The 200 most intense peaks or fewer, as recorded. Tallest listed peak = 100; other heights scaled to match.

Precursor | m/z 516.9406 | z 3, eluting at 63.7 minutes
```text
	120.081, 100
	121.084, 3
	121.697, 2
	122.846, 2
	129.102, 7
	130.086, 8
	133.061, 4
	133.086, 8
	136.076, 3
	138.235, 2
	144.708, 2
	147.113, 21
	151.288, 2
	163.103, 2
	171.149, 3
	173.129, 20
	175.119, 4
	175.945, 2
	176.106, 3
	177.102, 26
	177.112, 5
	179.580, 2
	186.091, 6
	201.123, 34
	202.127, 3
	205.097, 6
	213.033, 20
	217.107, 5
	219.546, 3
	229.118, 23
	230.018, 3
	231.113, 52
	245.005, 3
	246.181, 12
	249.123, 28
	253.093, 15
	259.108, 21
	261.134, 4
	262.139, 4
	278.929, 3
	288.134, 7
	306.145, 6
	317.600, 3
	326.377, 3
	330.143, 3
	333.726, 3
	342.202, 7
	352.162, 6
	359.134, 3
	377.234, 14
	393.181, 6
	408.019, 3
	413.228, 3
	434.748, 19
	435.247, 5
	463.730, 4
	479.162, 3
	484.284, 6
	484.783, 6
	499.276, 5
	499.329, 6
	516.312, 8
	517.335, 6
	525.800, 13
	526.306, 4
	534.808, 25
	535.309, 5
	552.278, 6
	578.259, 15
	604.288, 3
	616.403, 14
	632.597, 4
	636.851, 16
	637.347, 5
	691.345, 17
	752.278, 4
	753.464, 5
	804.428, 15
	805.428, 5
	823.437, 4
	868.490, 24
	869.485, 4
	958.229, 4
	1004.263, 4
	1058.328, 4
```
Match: EFGFTVDHVVATVK (99%)
Monoisotopic mass: 1547.7984 Da; Precursor mass error: +1.0 ppm; Bonds covered: 8 of 13; Source protein: Transketolase (THSYN_04815, A0A2K8U430); Location: 652-665; Neutral mass: 1547.800 Da; Residues the ladder does not order: E1-F2, G3-F4, V9-T12
Matched peaks:
* 147.11 = y1
* 246.18 = y2
* 616.40 = y6
* 753.46 = y7
* 377.23 = y7^2
* 868.49 = y8
* 434.75 = y8^2
* 484.28 = y9^2
* 534.81 = y10^2
* 636.85 = y12^2
* 129.10 = y1-18
* 130.09 = y1-17
* 201.12 = y4-17^2
* 499.33 = y5-18
* 525.80 = y10-18^2
* 259.11 = b2-18
* 249.12 = a2
* 306.15 = a3
* 177.10 = int(FG-28)
* 205.10 = int(FG)
* 253.09 = int(DH)
* 352.16 = int(VDH)
* 120.08 = immonium F
* 121.08 = immonium F 13C
* 435.25 = y8^2 13C
* 484.78 = y9^2 13C
* 526.31 = y10-18^2 13C
* 535.31 = y10^2 13C
* 637.35 = y12^2 13C
Another precursor seems to contribute: DLLLANMDK, 2+, precursor 516.77. Ions: b2 229.12, y2 262.14, b3 342.20, y3 393.18, y5 578.26, y6 691.35, y7 804.43

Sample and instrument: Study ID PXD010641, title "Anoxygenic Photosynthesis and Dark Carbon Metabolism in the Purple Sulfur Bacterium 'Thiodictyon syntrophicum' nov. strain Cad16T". Taxonomy: Candidatus Thiodictyon syntrophicum str. Cad16. Protein digestion was performed with trypsin. Spectra were recorded on Q Exactive using HCD fragmentation.